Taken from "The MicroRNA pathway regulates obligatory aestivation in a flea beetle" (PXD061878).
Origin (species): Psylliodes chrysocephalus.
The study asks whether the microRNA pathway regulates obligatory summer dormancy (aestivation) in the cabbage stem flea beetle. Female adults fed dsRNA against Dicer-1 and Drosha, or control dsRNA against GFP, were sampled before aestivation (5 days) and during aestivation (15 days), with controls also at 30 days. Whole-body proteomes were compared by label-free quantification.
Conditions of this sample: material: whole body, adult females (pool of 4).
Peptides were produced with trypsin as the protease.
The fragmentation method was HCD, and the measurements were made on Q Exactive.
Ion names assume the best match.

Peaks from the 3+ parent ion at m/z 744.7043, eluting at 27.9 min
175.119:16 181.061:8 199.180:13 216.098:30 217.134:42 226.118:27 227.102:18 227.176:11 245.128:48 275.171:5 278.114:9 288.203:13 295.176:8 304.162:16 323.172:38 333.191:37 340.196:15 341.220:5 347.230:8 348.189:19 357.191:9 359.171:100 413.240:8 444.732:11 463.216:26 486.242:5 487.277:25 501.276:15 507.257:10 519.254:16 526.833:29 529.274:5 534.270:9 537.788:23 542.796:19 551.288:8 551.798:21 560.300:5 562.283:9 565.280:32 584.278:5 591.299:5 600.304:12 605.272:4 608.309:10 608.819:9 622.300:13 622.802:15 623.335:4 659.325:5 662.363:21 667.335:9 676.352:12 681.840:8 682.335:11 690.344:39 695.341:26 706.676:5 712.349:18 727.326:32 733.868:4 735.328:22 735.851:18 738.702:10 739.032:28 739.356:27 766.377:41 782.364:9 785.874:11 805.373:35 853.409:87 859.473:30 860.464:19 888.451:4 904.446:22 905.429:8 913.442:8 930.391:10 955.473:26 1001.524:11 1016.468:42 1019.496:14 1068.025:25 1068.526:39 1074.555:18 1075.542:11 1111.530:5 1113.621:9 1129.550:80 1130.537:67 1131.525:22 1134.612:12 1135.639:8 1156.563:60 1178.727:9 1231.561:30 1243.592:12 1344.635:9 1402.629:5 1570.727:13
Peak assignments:
226.118 internal PGA
245.128 y4-H2O^2
295.176 a4
323.172 b4
340.196 internal PNK
347.230 y3
444.732 b9^2
501.276 b10^2
507.257 y4
534.270 b6
542.796 b11-H2O^2
551.798 b11^2
600.304 b12-NH3^2
608.309 y5
608.819 b12^2
662.363 b7
681.840 b13-NH3^2
690.344 b13^2
695.341 y6
712.349 y20^3
733.868 b14^2
738.702 precursor-H2O^3
739.032 precursor-NH3^3
766.377 y7
785.874 y14^2
853.409 y8
860.464 a9
888.451 b9
955.473 y17^2
1001.524 b10
1016.468 y9
1019.496 y19^2
1068.025 y20^2
1068.526 y20^2 13C
1231.561 y11
1344.635 y12
1570.727 y14
Shortlist: {"PPGAPNKPEITNYSASTC(cam)SLK": "99%"}
Modified residues: carbamidomethylation on C18
Calculated mass: 2231.0892 Da
Precursor mass error: +0.8 ppm
Share of listed intensity explained: 40%
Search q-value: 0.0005
Protein match: non-specific serine/threonine protein kinase (PSYICH_LOCUS4557, A0A9P0CR31)
Taxon: Psylliodes chrysocephalus
Measured neutral mass: 2231.091 Da
Specificity: one end was not made by the enzyme
Order not shown by the fragments: G3-A4, P5-N6, P8-E9, S19-K21